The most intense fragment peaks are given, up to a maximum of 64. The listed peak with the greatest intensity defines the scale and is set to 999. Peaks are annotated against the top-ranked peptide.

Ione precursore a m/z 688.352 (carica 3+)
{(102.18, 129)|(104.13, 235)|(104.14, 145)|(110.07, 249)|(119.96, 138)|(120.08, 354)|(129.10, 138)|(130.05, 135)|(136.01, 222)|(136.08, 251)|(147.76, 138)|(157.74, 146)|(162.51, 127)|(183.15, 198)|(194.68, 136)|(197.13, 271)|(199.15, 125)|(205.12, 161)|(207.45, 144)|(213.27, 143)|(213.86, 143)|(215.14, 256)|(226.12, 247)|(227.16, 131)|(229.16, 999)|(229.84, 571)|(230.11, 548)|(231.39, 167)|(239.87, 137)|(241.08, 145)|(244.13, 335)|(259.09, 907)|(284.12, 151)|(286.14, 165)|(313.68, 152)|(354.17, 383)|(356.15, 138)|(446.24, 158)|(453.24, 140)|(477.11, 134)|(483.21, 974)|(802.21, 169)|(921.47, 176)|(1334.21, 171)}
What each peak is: {"453.24": "y7++", "259.09": "b2", "241.08": "b2-H2O"}
Best candidate: EEKLTDWQKLAC(+57.02)LLC(+57.02)R
Probability correct: 60%
Observed mass: 2062.034 Da

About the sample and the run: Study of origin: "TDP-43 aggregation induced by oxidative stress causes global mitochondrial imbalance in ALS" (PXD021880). This sample is of Mus musculus origin. The peptides come from proteins digested with trypsin. Instrument of acquisition: Q Exactive HF. Charge deconvolution was applied to those fragments whose charge was readable.